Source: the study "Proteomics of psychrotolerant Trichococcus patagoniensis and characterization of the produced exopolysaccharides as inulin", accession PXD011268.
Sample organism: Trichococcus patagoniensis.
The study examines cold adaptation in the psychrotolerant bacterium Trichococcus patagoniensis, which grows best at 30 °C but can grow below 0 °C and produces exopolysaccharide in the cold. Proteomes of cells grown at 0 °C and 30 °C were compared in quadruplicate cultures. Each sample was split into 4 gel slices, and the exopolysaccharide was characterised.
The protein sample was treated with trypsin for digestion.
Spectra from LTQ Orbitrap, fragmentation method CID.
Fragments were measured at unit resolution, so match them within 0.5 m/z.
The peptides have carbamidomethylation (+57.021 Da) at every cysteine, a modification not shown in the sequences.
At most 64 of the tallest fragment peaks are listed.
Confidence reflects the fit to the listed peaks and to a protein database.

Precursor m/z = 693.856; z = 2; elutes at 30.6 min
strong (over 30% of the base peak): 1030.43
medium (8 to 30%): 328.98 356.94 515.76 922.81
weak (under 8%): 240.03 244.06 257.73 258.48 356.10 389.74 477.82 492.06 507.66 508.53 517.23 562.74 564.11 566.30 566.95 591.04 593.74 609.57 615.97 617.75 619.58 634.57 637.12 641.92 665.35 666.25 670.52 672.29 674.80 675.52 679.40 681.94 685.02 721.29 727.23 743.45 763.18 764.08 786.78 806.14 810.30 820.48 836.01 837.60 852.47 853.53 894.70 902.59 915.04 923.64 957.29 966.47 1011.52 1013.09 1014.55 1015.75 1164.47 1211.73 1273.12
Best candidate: ISGVPIVNDMGER - 99%
Calculated mass: 1385.6973 Da
Order not shown by the fragments: G3-V4, P5-V7, N8-R13
Annotated peaks: y6 at 721.29 | y9 at 1030.43 | y9++ at 515.76 | y11++ at 593.74 | y12++ at 637.12 | b4 at 356.94 | b7 at 666.25 | b3-H2O at 240.03 | b8-NH3 at 763.18 | a4 at 328.98